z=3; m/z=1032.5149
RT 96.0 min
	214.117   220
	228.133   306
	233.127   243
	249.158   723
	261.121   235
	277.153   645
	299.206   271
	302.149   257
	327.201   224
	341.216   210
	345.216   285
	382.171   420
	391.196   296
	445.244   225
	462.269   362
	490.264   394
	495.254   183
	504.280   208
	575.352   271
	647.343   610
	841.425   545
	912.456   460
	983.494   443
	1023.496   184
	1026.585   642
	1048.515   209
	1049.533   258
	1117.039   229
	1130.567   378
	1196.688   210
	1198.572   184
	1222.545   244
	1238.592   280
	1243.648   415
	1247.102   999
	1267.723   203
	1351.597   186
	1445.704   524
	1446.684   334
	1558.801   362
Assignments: 647.343 = y7 | 841.425 = y8 | 912.456 = y9 | 983.494 = y10 | 1130.567 = y11 | 1243.648 = y12 | 1445.704 = y14 | 1558.801 = y15 | 1117.039 = y21^2 | 1198.572 = y22^2 | 1247.102 = y23^2 | 277.153 = b2 | 490.264 = b5 | 1238.592 = y23-NH3^2 | 249.158 = a2 | 462.269 = a5 | 214.117 = VGG internal | 228.133 = GGL internal | 233.127 = PY-CO internal | 261.121 = PY internal | 327.201 = VGGL internal
Candidate: IYVGGLPYSTTEQQLSDLFAAH(cam)GSVASAR
Conf.: 0.40
Also possible: nothing close

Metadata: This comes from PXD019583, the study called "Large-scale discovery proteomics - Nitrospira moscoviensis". Species sampled: Nitrospira moscoviensis. Recorded for this sample: run type: fraction series; strain: M-1; genome: NZ_CP011801.1; material: cells; medium: NOB mineral salts medium with nitrite; setting: membrane bioreactor, steady state; extract: soluble protein fraction, high pH reversed-phase fractionated; fraction: high pH fraction 6. The sample was digested using trypsin. The experiment used Q Exactive as its mass spectrometer.